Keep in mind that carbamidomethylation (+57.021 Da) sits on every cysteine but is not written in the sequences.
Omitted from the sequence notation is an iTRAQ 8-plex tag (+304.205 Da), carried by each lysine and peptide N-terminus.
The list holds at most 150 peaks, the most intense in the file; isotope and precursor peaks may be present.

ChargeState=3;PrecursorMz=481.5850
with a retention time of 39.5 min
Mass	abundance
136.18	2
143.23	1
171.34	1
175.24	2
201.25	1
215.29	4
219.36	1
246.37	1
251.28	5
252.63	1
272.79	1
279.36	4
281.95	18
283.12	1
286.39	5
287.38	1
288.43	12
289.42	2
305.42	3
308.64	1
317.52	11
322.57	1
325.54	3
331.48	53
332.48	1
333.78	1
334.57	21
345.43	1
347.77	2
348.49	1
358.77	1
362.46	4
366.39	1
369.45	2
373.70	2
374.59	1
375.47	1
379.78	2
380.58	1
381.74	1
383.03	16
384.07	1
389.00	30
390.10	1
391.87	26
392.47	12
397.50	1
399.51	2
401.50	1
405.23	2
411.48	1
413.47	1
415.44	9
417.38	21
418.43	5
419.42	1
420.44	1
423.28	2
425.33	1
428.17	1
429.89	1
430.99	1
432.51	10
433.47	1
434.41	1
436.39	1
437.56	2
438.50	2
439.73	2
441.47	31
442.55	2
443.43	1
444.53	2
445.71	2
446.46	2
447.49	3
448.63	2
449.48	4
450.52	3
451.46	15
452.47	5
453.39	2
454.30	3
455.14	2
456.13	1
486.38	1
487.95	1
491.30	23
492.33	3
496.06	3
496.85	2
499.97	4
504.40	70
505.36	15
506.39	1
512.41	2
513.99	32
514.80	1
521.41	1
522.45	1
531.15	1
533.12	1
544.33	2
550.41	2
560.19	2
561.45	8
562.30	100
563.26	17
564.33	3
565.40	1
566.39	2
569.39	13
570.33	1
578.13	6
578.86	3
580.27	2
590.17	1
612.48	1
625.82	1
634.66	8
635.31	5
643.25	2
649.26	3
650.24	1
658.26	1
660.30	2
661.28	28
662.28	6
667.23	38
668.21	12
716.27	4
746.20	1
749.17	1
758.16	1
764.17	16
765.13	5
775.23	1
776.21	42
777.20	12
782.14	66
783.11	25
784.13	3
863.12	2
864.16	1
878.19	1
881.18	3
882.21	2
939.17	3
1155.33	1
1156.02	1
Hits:
1) GEAVDYSELR (high)
PTMs: only the fixed ones
Monoisotopic mass: 1441.7356 Da
Backbone bonds with an ion: 7 of 9
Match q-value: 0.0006
Residues the ladder does not order: G1-E2, E8-L9
Interpreted peaks: 175.24 y1, 331.48 b4++, 334.57 y5++, 389.00 b5++, 391.87 y6++, 417.38 y3, 418.43 y3 isotope, 441.47 y7++, 491.30 b2, 492.33 b2 isotope, 504.40 y4, 505.36 y4 isotope, 513.99 b7++, 562.30 b3, 563.26 b3 isotope, 569.39 b8-H2O++, 634.66 b9++, 661.28 b4, 662.28 b4 isotope, 667.23 y5, 668.21 y5 isotope, 776.21 b5, 777.20 b5 isotope, 782.14 y6, 783.11 y6 isotope

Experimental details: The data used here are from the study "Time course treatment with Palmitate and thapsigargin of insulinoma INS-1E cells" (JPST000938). The sample material stems from Rattus rattus. Protease: trypsin. The instrument was LTQ Orbitrap Velos, and the fragmentation method was CID. Fragment tolerance: 0.5 m/z.